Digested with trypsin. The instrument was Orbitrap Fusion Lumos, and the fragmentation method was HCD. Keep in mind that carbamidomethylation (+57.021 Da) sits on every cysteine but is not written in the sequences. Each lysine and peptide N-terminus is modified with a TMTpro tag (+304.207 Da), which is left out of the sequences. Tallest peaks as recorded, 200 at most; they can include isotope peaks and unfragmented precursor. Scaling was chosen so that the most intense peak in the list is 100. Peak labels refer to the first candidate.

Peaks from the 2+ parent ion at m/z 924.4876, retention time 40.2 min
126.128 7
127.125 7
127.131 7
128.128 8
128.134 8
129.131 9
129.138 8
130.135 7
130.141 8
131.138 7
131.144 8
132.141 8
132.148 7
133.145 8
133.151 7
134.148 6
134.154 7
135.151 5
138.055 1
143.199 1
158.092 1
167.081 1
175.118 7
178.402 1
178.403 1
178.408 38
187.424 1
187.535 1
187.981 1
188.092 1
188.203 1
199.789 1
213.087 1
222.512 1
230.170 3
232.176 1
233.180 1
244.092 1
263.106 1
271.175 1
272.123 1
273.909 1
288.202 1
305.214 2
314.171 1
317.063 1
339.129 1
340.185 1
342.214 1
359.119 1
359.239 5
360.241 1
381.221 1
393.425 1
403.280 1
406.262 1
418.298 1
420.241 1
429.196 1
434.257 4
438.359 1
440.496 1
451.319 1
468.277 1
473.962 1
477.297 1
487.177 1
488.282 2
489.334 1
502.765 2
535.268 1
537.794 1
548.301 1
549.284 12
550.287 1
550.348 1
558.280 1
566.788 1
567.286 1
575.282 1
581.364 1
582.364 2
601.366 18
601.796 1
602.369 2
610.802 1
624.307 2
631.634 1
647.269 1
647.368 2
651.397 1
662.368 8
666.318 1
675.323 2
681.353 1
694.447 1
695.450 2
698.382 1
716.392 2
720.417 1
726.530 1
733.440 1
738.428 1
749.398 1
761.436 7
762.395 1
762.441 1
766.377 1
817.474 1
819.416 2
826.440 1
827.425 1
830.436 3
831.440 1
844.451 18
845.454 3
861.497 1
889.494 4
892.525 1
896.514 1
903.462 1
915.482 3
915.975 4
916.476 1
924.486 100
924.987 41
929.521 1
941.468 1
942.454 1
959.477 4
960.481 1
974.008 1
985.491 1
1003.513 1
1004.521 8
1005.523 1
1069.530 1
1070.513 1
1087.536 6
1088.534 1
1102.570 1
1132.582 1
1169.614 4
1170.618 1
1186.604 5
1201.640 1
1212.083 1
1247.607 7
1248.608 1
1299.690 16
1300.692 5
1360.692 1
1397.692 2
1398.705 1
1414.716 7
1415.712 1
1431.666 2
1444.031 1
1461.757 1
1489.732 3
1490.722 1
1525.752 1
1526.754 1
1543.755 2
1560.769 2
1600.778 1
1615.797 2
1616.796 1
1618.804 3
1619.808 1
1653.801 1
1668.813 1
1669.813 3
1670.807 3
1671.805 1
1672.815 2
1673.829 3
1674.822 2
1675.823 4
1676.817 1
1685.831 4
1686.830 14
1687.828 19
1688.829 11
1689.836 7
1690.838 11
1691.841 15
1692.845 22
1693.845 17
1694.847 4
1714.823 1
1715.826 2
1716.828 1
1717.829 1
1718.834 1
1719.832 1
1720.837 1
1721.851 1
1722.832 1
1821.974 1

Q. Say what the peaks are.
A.
126.128 reporter
127.125 reporter
127.131 reporter
128.128 reporter
128.134 reporter
129.131 reporter
129.138 reporter
130.135 reporter
130.141 reporter
131.138 reporter
131.144 reporter
132.141 reporter
132.148 reporter
133.145 reporter
133.151 reporter
134.148 reporter
134.154 reporter
135.151 reporter
158.092 y1-NH3+
175.118 y1+
244.092 int(QD)
271.175 y2-NH3+
288.202 y2+
305.214 whole tag
314.171 int(LEA)
342.214 y3-NH3+
359.119 int(DQD)
359.239 y3+
360.241 y3+ M+1
406.262 a1+
429.196 int(DLEA)
434.257 b1+
487.177 int(QDQD)
488.282 y4+
535.268 y9-H2O++
549.284 b2+
550.287 b2+ M+1
601.366 y5+
602.369 y5+ M+1
662.368 b3+
698.382 y6-H2O+
716.392 y6+
733.440 a4+
761.436 b4+
762.441 b4+ M+1
826.440 y7-H2O+
827.425 y7-NH3+
844.451 y7+
845.454 y7+ M+1
861.497 a5+
889.494 b5+
915.482 precursor-H2O++
915.975 precursor-NH3++
916.476 precursor-NH3++ M+1
924.486 precursor++
924.987 precursor++ M+1
941.468 y8-H2O+
942.454 y8-NH3+
959.477 y8+
960.481 y8+ M+1
1004.521 b6+
1005.523 b6+ M+1
1069.530 y9-H2O+
1070.513 y9-NH3+
1087.536 y9+
1088.534 y9+ M+1
1132.582 b7+
1186.604 y10+
1247.607 b8+
1248.608 b8+ M+1
1299.690 y11+
1300.692 y11+ M+1
1360.692 b9+
1397.692 y12-NH3+
1398.705 y12-NH3+ M+1
1414.716 y12+
1415.712 y12+ M+1
1489.732 b10+
1543.755 b11-NH3+
1560.769 b11+

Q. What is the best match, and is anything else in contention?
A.
  EDLVQDQDLEAIR (firm)

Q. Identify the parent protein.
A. Protein zer-1 homolog (ZER1, Q7Z7L7), residues 89 to 101.

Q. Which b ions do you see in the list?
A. b1, b2, b3, b4, b5, b6, b7, b8, b9, b10 and b11.